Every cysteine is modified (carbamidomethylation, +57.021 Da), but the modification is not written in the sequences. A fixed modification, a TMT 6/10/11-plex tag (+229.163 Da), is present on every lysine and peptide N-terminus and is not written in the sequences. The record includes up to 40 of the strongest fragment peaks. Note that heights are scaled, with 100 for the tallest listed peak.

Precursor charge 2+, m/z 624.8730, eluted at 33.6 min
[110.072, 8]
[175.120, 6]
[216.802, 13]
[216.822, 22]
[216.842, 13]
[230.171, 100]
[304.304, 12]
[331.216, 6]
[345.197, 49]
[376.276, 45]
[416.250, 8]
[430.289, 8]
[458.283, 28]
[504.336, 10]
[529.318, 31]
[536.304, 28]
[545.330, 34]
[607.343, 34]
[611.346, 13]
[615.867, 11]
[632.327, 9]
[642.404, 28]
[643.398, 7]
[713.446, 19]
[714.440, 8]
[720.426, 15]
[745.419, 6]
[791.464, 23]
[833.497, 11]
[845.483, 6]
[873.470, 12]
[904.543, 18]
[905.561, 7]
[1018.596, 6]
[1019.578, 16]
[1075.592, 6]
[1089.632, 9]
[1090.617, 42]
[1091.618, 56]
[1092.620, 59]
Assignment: DLALACK
Assignment confidence: high, 99%
PTMs: only the fixed ones | Molecular formula: C49[13C]8H99N11[15N]2O15S | Monoisotopic mass: 1247.7313 Da | Mass error: +0.1 ppm | Explained intensity: 53% | Bond coverage: 6 of 6
Fragment matches:
[110.072, 8] ?
[175.120, 6] ?
[216.802, 13] ?
[216.822, 22] ?
[216.842, 13] ?
[230.171, 100] whole tag
[304.304, 12] ?
[331.216, 6] ?
[345.197, 49] b1
[376.276, 45] y1
[416.250, 8] ?
[430.289, 8] a2
[458.283, 28] b2
[504.336, 10] ?
[529.318, 31] b3
[536.304, 28] y2
[545.330, 34] ?
[607.343, 34] y3
[611.346, 13] ?
[615.867, 11] precursor-H2O^2
[632.327, 9] ?
[642.404, 28] b4
[643.398, 7] ?
[713.446, 19] b5
[714.440, 8] ?
[720.426, 15] y4
[745.419, 6] ?
[791.464, 23] y5
[833.497, 11] ?
[845.483, 6] ?
[873.470, 12] b6
[904.543, 18] y6
[905.561, 7] ?
[1018.596, 6] ?
[1019.578, 16] ?
[1075.592, 6] ?
[1089.632, 9] ?
[1090.617, 42] ?
[1091.618, 56] ?
[1092.620, 59] ?

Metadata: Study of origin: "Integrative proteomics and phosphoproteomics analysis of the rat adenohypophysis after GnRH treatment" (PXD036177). Origin (species): Rattus norvegicus. The sample: material: adenohypophysis; multiplexed conditions: negative control and GnRH (gonadorelin) treated. Peptides were produced with trypsin as the protease. Spectra were acquired by HCD fragmentation; the instrument was Q Exactive HF.